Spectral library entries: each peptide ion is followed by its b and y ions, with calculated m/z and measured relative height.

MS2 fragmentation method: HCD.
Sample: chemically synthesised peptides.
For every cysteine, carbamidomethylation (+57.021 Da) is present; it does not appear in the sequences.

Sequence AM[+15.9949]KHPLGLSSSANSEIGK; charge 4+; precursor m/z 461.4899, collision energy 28
147.113:14 (y1+)
174.091:2 (b3++)
204.134:58 (y2+)
219.080:8 (b2+)
242.620:1 (b4++)
267.150:2 (y5++)
317.218:51 (y3+)
324.172:4 (y6++)
347.689:5 (b6++)
359.690:2 (y7++)
376.200:12 (b7++)
432.742:49 (b8++)
446.261:21 (y4+)
466.566:2 (b14+++)
476.258:36 (b9++)
484.234:7 (b4+)
519.774:23 (b10++)
533.293:70 (y5+)
563.290:29 (b11++)
566.282:2 (b17+++)
581.286:4 (b5+)
598.808:17 (b12++)
647.336:100 (y6+)
655.830:5 (b13++)
694.370:8 (b6+)
718.373:22 (y7+)
751.392:2 (b7+)
763.867:2 (b15++)
805.405:5 (y8+)
864.476:7 (b8+)
951.508:5 (b9+)

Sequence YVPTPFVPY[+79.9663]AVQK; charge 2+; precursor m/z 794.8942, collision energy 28
147.113:3 (y1+)
263.139:8 (b2+)
442.717:2 (y7++)
461.239:2 (b4+)
564.778:100 (y9++)
615.302:8 (y10++)
663.828:32 (y11++)
713.363:3 (y12++)
785.359:86 (y6+)
884.428:21 (y7+)
1031.496:8 (y8+)
1128.549:50 (y9+)
1229.597:3 (y10+)
1326.649:16 (y11+)

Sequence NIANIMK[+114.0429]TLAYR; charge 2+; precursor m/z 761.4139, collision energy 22
175.119:23 (y1+)
228.134:30 (b2+)
299.171:20 (b3+)
338.182:24 (y2+)
409.219:27 (y3+)
413.214:17 (b4+)
522.303:15 (y4+)
526.298:30 (b5+)
612.332:15 (y9++)
623.351:32 (y5+)
647.850:100 (y10++)
657.339:10 (b6+)
704.392:45 (y11++)
865.489:30 (y6+)
899.477:10 (b7+)
996.530:62 (y7+)
1109.614:21 (y8+)
1113.609:17 (b9+)
1184.646:13 (b10+)
1223.656:38 (y9+)
1294.694:45 (y10+)
1347.709:13 (b11+)

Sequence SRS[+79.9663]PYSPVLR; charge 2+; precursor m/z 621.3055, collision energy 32
175.119:24 (y1+)
244.140:11 (b2+)
288.203:3 (y2+)
411.139:36 (b3+)
416.240:4 (y7++)
484.324:15 (y4+)
571.356:12 (y5+)
671.255:3 (b5+)
734.420:4 (y6+)
831.472:100 (y7+)
954.408:7 (b8+)
998.471:3 (y8+)
1067.492:4 (b9+)

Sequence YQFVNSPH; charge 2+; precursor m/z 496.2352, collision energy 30
156.077:15 (y1+)
253.130:67 (y2+)
277.140:2 (y5++)
292.129:70 (b2+)
340.162:16 (y3+)
350.674:1 (y6++)
414.704:3 (y7++)
439.198:9 (b3+)
454.204:31 (y4+)
553.273:25 (y5+)
700.341:100 (y6+)
828.400:4 (y7+)

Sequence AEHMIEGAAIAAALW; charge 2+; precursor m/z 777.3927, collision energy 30
205.097:32 (y1+)
318.181:32 (y2+)
338.146:4 (b3+)
389.218:2 (y3+)
420.189:2 (b8++)
455.708:25 (b9++)
460.255:1 (y4+)
469.186:7 (b4+)
512.250:67 (b10++)
531.293:1 (y5+)
547.769:100 (b11++)
582.270:8 (b5+)
583.287:29 (b12++)
618.806:3 (b13++)
711.313:6 (b6+)
768.334:3 (b7+)
839.372:12 (b8+)
910.409:44 (b9+)
1023.493:16 (b10+)
1094.530:11 (b11+)
1165.567:10 (b12+)
1236.604:13 (b13+)
1349.688:2 (b14+)